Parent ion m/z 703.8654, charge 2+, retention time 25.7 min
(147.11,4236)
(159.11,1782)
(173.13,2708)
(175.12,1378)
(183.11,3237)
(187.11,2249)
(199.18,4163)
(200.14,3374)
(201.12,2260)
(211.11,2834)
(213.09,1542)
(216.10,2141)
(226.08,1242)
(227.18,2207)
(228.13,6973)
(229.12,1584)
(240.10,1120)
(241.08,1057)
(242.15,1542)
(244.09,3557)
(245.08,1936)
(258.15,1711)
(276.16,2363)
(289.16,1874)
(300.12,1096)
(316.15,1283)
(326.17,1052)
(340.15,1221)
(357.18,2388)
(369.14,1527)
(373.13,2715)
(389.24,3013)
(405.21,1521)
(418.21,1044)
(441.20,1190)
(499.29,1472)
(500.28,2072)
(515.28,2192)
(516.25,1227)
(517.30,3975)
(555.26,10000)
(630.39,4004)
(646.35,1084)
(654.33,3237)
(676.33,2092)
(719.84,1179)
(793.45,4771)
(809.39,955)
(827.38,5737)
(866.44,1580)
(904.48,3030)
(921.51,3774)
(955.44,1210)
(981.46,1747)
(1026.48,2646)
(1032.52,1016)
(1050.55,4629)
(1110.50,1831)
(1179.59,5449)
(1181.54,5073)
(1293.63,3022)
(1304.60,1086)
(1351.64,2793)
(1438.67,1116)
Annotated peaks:
147.11	y1
276.16	y2
389.24	y3
517.30	y4
630.39	y5
793.45	y6
921.51	y7
1050.55	y8
1179.59	y9
1293.63	y10
228.13	b2
357.18	b3
258.15	y2-H2O
499.29	y4-H2O
500.28	y4-NH3
904.48	y7-NH3
1032.52	y8-H2O
211.11	b2-NH3
340.15	b3-NH3
200.14	a2
216.10	NE-CO internal
226.08	NE-H2O internal
242.15	IQ internal
244.09	NE internal
373.13	NEE internal
405.21	QYI internal
Possible peptides: {"INEEQYIQLEK": "99%"}
Modifications: none | Formula: C62H99N15O22 | Theoretical neutral mass: 1405.7089 Da | Intensity explained: 48% | Bonds covered: 10 of 10 | Neutral mass: 1405.716 Da

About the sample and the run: Sample conditions: organism: Plasmodium falciparum; strain: NF54; extract: streptavidin pull-down of biotinylated proteins; method: nanoLC-MS/MS Orbitrap Exploris 480 DDA positive mode. The protease here was trypsin. These are HCD spectra.